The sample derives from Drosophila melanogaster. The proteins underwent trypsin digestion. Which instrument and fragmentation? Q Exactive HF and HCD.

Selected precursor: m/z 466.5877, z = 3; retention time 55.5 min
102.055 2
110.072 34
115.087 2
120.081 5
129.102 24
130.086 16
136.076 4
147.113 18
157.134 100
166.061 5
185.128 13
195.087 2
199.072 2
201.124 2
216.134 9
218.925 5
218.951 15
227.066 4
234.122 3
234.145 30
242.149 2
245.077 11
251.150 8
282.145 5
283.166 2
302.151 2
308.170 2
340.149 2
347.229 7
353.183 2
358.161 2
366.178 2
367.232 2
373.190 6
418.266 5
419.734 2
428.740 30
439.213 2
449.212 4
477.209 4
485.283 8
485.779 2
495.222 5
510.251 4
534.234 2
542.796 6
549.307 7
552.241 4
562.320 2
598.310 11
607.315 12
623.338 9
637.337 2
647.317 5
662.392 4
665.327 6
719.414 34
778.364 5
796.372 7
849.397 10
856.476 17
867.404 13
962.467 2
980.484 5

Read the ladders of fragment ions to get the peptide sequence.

With m/z 466.5877 and charge 3+, the precursor has a neutral mass of 1396.741 Da.

Here is the y series, read from the C-terminus and starting from water plus a proton (19.018):
y1 147.113: +128.095 = K
y2 234.145: +87.032 = S
y3 347.229: +113.084 = L/I
y4 418.266: +71.037 = A
y5 549.307: +131.041 = M
y6 662.392: +113.085 = L/I
y7 719.414: +57.022 = G
y8 856.476: +137.062 = H
Remainder from the last y ion to MH+: 541.27 = residues left unassigned

b-ion series, N-terminus onward, starting at 1.007 (a proton):
b2 185.128: +184.121 = possibly A + L/I
b(n) 980.484: +795.356 = residues left unassigned

From b 185.128, y 856.476 and the neutral mass: 357.15 = residues left unassigned

Partial sequence: <gap 184.121><gap 357.15>HGLMALSK. Any L could be I.

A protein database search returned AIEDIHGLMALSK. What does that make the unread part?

184.121 = AI (calculated 184.121)
357.15 = EDI (calculated 357.154)
The whole peptide comes to 1396.738 Da, against 1396.741 measured.

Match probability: 0.99
Identified fragments:
147.113  y1 +K
234.145  y2 +S
347.229  y3 +L
418.266  y4 +A
549.307  y5 +M
662.392  y6 +L
719.414  y7 +G
856.476  y8 +H
428.740  y8^2
485.283  y9^2 +I
542.796  y10^2 +D
607.315  y11^2 +E
185.128  b2 +AI
980.484  b9
129.102  y1-H2O
130.086  y1-NH3
216.134  y2-H2O
201.124  y4-NH3^2
419.734  y8-H2O^2
598.310  y11-H2O^2
157.134  a2
195.087  internal-HG
227.066  internal-ED-H2O
245.077  internal-ED
251.150  internal-IH
302.151  internal-GLM
308.170  internal-IHG
340.149  internal-IED-H2O
358.161  internal-IED
366.178  internal-DIH
373.190  internal-GLMA
439.213  internal-HGLM
495.222  internal-EDIH
102.055  immonium E
110.072  immonium H